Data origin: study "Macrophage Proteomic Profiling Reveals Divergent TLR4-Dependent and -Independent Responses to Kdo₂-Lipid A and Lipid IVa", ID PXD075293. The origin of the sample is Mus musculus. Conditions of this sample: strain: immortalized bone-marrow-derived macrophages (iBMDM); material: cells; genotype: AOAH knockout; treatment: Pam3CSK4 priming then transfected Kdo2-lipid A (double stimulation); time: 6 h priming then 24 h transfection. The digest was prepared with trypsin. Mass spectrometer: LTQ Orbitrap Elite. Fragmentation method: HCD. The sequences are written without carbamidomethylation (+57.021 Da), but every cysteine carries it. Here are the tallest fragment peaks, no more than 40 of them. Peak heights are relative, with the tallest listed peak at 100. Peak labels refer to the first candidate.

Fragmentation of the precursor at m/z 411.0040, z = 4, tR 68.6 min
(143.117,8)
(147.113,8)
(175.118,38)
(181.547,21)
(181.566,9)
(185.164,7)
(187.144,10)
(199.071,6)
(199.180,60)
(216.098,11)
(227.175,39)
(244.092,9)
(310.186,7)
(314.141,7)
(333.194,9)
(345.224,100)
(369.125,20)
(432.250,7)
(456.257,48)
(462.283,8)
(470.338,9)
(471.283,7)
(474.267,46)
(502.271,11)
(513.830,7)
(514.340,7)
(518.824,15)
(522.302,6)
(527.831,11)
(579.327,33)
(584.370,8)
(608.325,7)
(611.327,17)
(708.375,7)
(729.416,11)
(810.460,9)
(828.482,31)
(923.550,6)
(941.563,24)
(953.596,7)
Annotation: {"175.12": "y1", "345.22": "y3", "474.27": "y4", "227.18": "b2", "953.60": "b8", "527.83": "b9^2+", "584.37": "b10^2+", "456.26": "y4-18", "518.82": "b9-18^2+", "199.18": "a2"}
Putative IDs:
#1 ILVKKEELTLEGIR (fairly confident)
Mass error: -0.2 ppm
Matched intensity: 52%
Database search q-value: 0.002
Protein: Eukaryotic initiation factor 4A-I (Eif4a1, P60843)
Organism: Mus musculus
Neutral mass: 1639.987 Da